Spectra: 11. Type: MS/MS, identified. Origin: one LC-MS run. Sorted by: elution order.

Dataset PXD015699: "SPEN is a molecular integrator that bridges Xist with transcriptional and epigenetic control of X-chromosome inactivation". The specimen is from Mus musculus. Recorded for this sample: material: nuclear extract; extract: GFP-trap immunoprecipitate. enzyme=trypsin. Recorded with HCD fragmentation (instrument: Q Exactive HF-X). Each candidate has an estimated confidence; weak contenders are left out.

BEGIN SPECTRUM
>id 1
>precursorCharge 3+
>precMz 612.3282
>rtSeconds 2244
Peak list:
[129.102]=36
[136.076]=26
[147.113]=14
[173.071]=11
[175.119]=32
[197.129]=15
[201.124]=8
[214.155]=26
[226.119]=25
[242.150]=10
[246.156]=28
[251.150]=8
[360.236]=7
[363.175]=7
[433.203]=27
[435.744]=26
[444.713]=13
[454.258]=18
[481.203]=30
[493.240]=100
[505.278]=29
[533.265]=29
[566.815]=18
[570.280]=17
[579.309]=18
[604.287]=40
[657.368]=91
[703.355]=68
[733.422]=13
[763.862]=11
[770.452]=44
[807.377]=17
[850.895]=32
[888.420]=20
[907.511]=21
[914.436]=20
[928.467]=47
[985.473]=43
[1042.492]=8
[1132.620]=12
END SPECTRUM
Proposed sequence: RSGMTAVPQHLGPSLQR, 90%
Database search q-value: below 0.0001
Matched peaks:
175.119	y1
657.368	y6
770.452	y7
907.511	y8
454.258	y8(2+)
1132.620	y10
566.815	y10(2+)
604.287	b6
703.355	b7
928.467	b9
533.265	b10(2+)
363.175	int(PQH)

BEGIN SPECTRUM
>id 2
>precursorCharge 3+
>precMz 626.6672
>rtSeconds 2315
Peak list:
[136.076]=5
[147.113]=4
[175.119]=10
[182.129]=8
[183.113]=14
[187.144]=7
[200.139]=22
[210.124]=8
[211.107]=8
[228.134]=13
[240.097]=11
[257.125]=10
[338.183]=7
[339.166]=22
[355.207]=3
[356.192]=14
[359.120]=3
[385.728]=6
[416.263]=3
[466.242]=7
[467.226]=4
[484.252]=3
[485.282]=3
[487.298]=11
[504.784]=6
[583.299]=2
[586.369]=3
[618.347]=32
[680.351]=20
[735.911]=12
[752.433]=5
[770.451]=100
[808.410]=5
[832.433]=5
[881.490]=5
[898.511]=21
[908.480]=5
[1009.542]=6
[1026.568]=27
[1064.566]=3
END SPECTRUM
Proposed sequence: LTNEDIKQKQPFFNR, 90%
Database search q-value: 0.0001
Matched peaks:
175.119	y1
583.299	y4
680.351	y5
808.410	y6
1064.566	y8
832.433	y13(2+)
187.144	a2
Further peaks fit a co-eluting peptide: QVQQPSVAQLR (2+, m/z 627.35): b2 228.134, b3 356.192, y3 416.263, b4 484.252, y4 487.298, y5 586.369, y7 770.451, y8 898.511, y9 1026.568

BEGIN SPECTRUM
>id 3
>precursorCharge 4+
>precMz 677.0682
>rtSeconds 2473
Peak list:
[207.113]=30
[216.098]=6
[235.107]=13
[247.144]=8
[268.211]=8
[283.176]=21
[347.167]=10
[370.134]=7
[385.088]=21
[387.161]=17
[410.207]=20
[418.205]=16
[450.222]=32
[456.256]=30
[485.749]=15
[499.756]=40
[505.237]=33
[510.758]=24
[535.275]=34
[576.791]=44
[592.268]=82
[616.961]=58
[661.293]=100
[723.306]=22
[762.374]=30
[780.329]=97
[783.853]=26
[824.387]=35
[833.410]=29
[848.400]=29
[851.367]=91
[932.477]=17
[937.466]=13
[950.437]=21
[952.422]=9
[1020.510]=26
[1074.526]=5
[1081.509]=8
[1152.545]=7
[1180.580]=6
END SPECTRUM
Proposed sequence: YADSSGRNTLSSFSSAHMGGHVPSPR, 90%
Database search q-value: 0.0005
Matched peaks:
456.256	y4
937.466	y9
1074.526	y10
824.387	y24(3+)
235.107	b2
851.367	b8
207.113	a2

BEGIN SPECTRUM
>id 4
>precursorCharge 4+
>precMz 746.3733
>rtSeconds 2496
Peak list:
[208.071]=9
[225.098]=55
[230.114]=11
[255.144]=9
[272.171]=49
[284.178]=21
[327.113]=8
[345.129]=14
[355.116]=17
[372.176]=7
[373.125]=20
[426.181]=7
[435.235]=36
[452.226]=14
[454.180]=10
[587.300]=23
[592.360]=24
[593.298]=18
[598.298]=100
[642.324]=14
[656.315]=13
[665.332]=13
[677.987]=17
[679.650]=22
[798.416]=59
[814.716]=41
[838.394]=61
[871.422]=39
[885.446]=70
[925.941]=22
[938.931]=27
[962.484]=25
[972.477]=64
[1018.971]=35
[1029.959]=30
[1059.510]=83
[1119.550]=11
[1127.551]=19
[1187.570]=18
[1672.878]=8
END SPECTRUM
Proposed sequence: SHGGLGFSKPRPVAESSTQSSSSIYYPR, 90%
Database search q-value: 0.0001
Matched peaks:
272.171	y2
435.235	y3
598.298	y4
798.416	y6
885.446	y7
972.477	y8
1059.510	y9
1187.570	y10
225.098	b2
452.226	b5
656.315	b7
372.176	b8(2+)
962.484	b19(2+)
255.144	y2-NH3
1127.551	b23-H2O(2+)
230.114	int(TQ)

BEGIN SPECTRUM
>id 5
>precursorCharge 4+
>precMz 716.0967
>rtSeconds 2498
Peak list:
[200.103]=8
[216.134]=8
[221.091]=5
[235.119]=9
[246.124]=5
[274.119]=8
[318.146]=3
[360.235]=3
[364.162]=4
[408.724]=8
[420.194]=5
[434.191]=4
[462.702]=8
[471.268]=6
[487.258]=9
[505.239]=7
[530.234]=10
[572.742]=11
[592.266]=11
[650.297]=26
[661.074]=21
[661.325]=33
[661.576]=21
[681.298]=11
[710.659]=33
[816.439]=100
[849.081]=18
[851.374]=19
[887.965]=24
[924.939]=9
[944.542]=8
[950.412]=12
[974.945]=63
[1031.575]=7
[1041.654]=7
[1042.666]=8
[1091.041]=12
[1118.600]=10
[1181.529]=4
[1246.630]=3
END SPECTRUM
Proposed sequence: YGPPHEPDGHGLAESAQSSKPSNVMLR, 90%
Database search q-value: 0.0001
Matched peaks:
816.439	y7
408.724	y7(2+)
944.542	y8
1031.575	y9
1118.600	y10
887.965	y17(2+)
1091.041	y21(2+)
661.074	y25(4+)
221.091	b2
318.146	b3
681.298	b6
950.412	b9
572.742	b11(2+)
364.162	int(PHE)
661.325	y25(4+) 13C
661.576	y25(4+) 13C2

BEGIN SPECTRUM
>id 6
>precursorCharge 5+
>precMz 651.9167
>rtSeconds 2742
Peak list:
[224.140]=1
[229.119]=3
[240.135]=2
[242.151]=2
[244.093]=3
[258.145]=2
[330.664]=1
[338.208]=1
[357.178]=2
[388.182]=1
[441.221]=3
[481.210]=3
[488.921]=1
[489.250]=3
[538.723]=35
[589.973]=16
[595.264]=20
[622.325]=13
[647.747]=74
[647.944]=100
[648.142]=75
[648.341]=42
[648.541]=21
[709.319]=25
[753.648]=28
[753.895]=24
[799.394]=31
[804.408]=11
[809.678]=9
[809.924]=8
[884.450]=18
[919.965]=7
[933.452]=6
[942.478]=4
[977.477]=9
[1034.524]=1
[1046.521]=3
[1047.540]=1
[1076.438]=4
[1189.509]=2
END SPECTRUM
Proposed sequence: SSGRYHSADDILDAGLDQQQRPQYIHER, 90%
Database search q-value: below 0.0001
Matched peaks:
441.221	y3
942.478	y7
799.394	y12(2+)
884.450	y14(2+)
589.973	y14(3+)
919.965	y15(2+)
977.477	y16(2+)
388.182	b7(2+)
481.210	b9(2+)
1076.438	b10
538.723	b10(2+)
595.264	b11(2+)
709.319	b13(2+)
242.151	int(AGL)
244.093	int(DAG)
357.178	int(LDQ)

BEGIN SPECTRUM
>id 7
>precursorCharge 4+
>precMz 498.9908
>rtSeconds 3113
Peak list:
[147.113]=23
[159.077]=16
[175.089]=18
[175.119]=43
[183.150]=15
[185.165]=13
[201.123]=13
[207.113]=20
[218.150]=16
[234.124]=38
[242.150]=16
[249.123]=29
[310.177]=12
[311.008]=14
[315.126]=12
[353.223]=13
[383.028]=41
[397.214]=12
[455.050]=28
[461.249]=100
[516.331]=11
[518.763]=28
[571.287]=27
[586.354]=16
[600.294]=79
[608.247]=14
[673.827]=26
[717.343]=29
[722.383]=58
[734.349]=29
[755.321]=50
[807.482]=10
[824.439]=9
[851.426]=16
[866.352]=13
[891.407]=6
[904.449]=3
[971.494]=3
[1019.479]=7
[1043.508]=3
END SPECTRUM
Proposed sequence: TGSSLNSFYDQREYIGR, 99%
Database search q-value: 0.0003
Matched peaks:
175.119	y1
461.249	y7(2+)
518.763	y8(2+)
600.294	y9(2+)
673.827	y10(2+)
717.343	y11(2+)
159.077	b2
315.126	b4-H2O

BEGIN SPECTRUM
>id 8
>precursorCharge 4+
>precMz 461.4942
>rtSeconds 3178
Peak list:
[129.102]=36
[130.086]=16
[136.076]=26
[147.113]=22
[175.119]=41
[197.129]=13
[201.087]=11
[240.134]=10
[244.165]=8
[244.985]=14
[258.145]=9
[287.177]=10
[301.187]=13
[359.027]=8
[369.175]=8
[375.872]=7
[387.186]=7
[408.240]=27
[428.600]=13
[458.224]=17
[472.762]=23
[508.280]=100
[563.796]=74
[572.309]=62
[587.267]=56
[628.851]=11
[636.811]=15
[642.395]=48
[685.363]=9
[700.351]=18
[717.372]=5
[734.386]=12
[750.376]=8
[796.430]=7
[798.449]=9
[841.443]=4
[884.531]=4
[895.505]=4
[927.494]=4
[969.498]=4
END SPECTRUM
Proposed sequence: KEEAEIQAELERLER, 99%
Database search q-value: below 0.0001
Matched peaks:
175.119	y1
287.177	y4(2+)
408.240	y6(2+)
472.762	y7(2+)
508.280	y8(2+)
572.309	y9(2+)
628.851	y10(2+)
258.145	b2
387.186	b3
458.224	b4
587.267	b5
700.351	b6
685.363	y5-NH3
798.449	y6-NH3
927.494	y7-NH3
563.796	y9-NH3(2+)
240.134	b2-H2O
369.175	b3-H2O
201.087	int(EA)

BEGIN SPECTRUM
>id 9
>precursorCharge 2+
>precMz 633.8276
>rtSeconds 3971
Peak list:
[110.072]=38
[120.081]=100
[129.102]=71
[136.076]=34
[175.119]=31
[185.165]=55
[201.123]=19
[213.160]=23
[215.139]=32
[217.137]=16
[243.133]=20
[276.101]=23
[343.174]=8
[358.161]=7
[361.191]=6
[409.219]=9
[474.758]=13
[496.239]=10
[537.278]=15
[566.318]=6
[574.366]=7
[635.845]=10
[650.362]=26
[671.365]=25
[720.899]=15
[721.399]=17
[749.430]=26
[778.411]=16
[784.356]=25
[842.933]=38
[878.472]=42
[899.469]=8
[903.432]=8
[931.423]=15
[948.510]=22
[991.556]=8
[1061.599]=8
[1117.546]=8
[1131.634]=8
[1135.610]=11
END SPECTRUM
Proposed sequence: MGSIEVLQSFR, 99%
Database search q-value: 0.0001
Matched peaks:
175.119	y1
409.219	y3
537.278	y4
650.362	y5
749.430	y6
878.472	y7
991.556	y8
1135.610	y10
276.101	b3
120.081	imm(F)

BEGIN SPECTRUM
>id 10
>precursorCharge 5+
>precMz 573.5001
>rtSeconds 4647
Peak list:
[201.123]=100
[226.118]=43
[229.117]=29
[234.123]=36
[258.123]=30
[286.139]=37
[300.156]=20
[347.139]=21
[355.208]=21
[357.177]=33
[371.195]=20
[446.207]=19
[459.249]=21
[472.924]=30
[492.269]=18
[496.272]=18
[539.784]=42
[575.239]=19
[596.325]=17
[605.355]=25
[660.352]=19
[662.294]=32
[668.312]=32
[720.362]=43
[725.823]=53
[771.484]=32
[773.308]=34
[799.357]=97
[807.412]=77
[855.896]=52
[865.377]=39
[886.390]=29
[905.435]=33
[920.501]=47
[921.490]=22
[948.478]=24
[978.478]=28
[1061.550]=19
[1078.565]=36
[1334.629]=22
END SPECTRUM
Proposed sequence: VADALANAAGHLDDLPGALSALSDLHAHK, 90%
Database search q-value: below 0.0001
Matched peaks:
355.208	y3
492.269	y4
605.355	y5
807.412	y7
920.501	y8
496.272	y9(2+)
1078.565	y10
539.784	y10(2+)
596.325	y11(2+)
660.352	y13(2+)
472.924	y14(3+)
286.139	b3
357.177	b4
1334.629	b14
1061.550	y10-NH3
226.118	int(PGA)
300.156	int(DAL)
371.195	int(ADAL)
459.249	int(LHAH)

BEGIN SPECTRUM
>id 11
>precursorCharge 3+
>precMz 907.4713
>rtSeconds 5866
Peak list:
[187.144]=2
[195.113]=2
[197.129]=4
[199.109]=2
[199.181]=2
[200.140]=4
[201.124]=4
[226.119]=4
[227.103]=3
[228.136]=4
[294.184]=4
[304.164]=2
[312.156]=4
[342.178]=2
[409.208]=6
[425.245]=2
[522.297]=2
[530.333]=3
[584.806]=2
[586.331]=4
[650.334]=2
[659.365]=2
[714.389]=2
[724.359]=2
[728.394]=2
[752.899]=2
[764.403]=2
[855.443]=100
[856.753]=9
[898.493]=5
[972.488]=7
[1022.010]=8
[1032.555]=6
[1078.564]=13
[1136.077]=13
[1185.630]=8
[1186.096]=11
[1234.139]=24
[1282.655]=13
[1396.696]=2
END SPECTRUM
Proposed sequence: GVPPVDIVFERDMLTQTYELIER, 90%
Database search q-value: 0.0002
Matched peaks:
304.164	y2
530.333	y4
972.488	y15(2+)
1022.010	y16(2+)
1078.564	y17(2+)
1136.077	y18(2+)
1234.139	y20(2+)
1282.655	y21(2+)
855.443	y21(3+)
294.184	int(VPP)
312.156	int(PVD)
409.208	int(PPVD)
425.245	int(PVDI)
522.297	int(PPVDI)